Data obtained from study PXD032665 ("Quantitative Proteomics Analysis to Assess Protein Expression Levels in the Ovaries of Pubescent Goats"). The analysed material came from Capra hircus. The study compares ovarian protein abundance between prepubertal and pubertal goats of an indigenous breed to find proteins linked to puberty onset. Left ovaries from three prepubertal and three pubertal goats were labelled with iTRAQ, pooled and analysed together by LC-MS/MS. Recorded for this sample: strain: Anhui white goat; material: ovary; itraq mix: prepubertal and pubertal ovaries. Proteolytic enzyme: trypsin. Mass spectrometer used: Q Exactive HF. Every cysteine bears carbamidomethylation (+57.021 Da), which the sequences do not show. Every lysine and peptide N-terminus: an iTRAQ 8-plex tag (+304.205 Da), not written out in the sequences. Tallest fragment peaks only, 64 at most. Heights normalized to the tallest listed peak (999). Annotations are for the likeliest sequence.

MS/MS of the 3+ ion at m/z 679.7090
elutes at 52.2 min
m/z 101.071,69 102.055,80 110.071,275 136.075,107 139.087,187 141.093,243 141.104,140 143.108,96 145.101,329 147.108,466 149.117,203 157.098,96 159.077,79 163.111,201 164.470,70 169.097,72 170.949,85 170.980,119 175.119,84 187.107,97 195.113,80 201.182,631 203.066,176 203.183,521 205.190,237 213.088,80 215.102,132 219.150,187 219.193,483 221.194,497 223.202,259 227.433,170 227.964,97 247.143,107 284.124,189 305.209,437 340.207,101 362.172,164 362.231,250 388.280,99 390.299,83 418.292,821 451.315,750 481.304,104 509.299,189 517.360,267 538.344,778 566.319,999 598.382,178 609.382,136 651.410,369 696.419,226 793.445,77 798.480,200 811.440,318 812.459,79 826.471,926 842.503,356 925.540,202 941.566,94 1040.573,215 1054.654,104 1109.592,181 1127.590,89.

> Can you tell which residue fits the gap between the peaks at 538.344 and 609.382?
The gap comes to 71.038. The residue that fits is alanine (A), residue mass 71.037.

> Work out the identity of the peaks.
cleaved tag = 305.209; b1 = 362.231; y1 = 451.315; a2 = 481.304; b2 = 509.299; y2 = 538.344; b3 = 566.319; y3 = 609.382; y4 = 696.419; a5 = 798.480; y5 = 811.440; b5 = 826.471; b6 = 925.540; b7 = 1040.573; b8-H2O = 1109.592; b8 = 1127.590

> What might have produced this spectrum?
GFGIFVDSVDSASK (prob. 99%)

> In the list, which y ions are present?
y1, y2, y3, y4 and y5.

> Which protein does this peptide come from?
Rap guanine nucleotide exchange factor 2 (A0A8C2S2M4), residues 554 to 567 (not unique: other genes encoding it, 8).

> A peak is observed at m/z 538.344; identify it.
The signal at m/z 538.344 corresponds to y2, namely the last 2 residues (SK), charge 1+.

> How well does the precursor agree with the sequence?
The mass error is +0.6 ppm, as the calculated m/z is 679.7086.